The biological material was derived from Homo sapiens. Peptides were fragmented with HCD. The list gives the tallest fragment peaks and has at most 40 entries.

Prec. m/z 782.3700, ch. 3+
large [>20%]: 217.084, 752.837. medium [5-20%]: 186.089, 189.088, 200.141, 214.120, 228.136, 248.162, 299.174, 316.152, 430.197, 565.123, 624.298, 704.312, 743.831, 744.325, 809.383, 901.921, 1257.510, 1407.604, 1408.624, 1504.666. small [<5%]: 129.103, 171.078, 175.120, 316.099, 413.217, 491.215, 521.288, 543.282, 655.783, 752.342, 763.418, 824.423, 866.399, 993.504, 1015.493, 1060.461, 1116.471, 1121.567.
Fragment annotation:
248.162 y2 +TK
1060.461 y9
655.783 y11^2 +SY
1407.604 y12 +P
704.312 y12^2
1504.666 y13 +P
752.837 y13^2
809.383 y14^2 +L
866.399 y15^2 +N
901.921 y16^2 +A
1015.493 y18^2 +NL
217.084 b2 +SE
316.152 b3 +V
430.197 b4 +N
543.282 b5 +L
129.103 y1-H2O
743.831 y13-H2O^2
744.325 y13-NH3^2
824.423 b8-NH3
189.088 a2
186.089 int. AN
200.141 int. NL-CO
214.120 int. VN
228.136 int. NL
299.174 int. NLA
413.217 int. NLAN
Sequences that fit:
  SEVNLANLPPSYHN(deam)ETNTDTK, 50%
  SEVNLANLPPSYHNETN(deam)TDTK, 40%
Positional isomers that this scan does not fully resolve.
Protein match: Dickkopf-related protein 3 (DKK3, Q9UBP4) | Taxon: Homo sapiens